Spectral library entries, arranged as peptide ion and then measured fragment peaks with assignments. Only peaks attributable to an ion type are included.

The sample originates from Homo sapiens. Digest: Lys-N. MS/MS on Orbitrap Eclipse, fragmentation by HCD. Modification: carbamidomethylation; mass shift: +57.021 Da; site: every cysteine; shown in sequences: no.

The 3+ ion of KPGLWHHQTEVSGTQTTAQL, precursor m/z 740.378
173.092: 24 = internal TA, 200.103: 35 = internal AQ, 242.150: 100 = y2-H2O
243.133: 82 = y2-NH3, 260.160: 42 = y2, 314.174: 26 = y3-NH3
331.199: 16 = y3, 492.763: 24 = b8(2+), 607.805: 32 = b10(2+)
608.305: 33 = b10(2+) isotope, 657.343: 52 = b11(2+), 700.859: 22 = b12(2+)
719.398: 23 = b6, 729.366: 40 = b13(2+), 770.889: 77 = b14-H2O(2+)
779.890: 80 = b14(2+), 834.913: 25 = b15-H2O(2+), 835.411: 42 = b15-NH3(2+)
843.921: 57 = b15(2+), 856.462: 21 = b7, 885.433: 68 = b16-H2O(2+)
935.964: 41 = b17-H2O(2+), 971.490: 22 = b18-H2O(2+), 971.968: 24 = b18-NH3(2+)
980.475: 19 = b18(2+)
Estimated confidence: 99%

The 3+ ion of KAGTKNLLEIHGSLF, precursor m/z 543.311
120.081: 100 = b3-H2O(2+), 166.086: 42 = y1, 560.284: 12 = y5
603.356: 19 = b11(2+), 666.375: 22 = b13-H2O(2+), 675.384: 31 = b13(2+)
750.412: 16 = y14(2+), 802.408: 15 = y7, 915.485: 21 = y8
Estimated confidence: 99%

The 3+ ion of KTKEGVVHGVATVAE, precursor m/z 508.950
130.050: 33 = y1-H2O, 148.060: 100 = y1, 201.087: 9 = y2-H2O
219.097: 44 = y2, 230.150: 4 = b2, 440.256: 5 = b8(2+)
468.768: 15 = b9(2+), 518.302: 21 = b10(2+), 553.818: 33 = b11(2+)
575.304: 8 = y12-H2O(2+), 595.337: 84 = b12-H2O(2+), 604.342: 52 = b12(2+)
644.872: 26 = b13-H2O(2+), 653.874: 30 = b13(2+), 689.396: 10 = b14(2+)
742.441: 7 = b7, 879.508: 6 = b8, 1035.599: 5 = b10
Estimated confidence: 99%

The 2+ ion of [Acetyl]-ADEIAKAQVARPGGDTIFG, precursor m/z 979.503
200.140: 26 = internal AK, 229.081: 19 = b2, 245.077: 48 = internal DE
358.124: 100 = b3, 471.207: 55 = b4, 542.246: 21 = b5
741.380: 27 = b7, 761.384: 35 = b15(2+), 763.375: 30 = y8
869.431: 29 = b8, 990.496: 21 = y10, 1195.644: 31 = b11
1196.641: 32 = b11 isotope, 1217.619: 50 = y12, 1288.650: 91 = y13
1416.768: 35 = y14, 1487.804: 43 = y15, 1488.806: 43 = y15 isotope
Estimated confidence: 99%